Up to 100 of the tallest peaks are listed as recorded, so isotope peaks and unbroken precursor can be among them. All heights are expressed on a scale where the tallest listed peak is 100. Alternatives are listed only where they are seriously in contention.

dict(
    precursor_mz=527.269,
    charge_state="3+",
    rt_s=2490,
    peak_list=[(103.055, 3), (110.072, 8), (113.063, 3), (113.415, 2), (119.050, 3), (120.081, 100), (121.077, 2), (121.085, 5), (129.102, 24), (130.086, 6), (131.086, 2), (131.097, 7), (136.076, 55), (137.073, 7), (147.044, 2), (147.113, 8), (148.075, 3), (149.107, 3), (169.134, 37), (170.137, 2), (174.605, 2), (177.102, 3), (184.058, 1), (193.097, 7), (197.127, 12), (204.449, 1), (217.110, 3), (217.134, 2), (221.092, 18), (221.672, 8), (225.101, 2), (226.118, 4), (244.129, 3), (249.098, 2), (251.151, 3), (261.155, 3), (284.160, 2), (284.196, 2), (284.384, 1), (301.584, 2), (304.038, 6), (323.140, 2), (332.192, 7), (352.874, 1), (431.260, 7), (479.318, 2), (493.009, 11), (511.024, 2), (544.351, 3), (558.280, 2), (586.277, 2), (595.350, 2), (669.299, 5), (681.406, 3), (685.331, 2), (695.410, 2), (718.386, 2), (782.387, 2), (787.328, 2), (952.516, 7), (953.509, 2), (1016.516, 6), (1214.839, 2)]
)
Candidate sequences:
  YGFPVSTM[Oxidation]HIVANK	high
Chemical formula: C72H110N18O20S; Monoisotopic mass: 1578.7864 Da; Intensity explained: 74%; Backbone bonds with an ion: 7 of 13; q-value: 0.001; From protein: Glycine betaine/proline betaine-binding periplasmic protein (proX, P0AFM3); Protein positions: 250-263; Taxon: Escherichia coli
Explained peaks:
110.072 → imm H
120.081 → imm F
121.085 → imm F 13C
129.102 → y1-H2O
130.086 → y1-NH3
136.076 → imm Y
147.113 → y1
169.134 → int. PV-CO
170.137 → int. PV-CO 13C
193.097 → a2
197.127 → int. PV
221.092 → b2
244.129 → y2-NH3
251.151 → int. HI
261.155 → y2
284.160 → int. PVS
284.196 → int. IVA
332.192 → y3
431.260 → y4
669.299 → int. PVSTM[Oxidation]H
681.406 → y6
952.516 → y9-CH4SO
1016.516 → y9

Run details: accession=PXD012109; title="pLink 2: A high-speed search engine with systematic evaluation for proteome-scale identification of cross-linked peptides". This sample is of Escherichia coli origin. Benchmarking study for the cross-linked peptide search engine pLink 2 using 15N metabolically labeled datasets. This run belongs to the E. coli disulfide (SS) dataset: periplasmic proteins from unlabeled and 15N-labeled E. coli cells mixed 1:1, used to evaluate identification precision of native disulfide cross-links. Sample conditions: material: periplasmic proteins; medium: M9 medium; mixed: unlabeled and 15N-labeled cells; fraction: 7. Digestion was done with trypsin. Data were collected with HCD fragmentation on Q Exactive.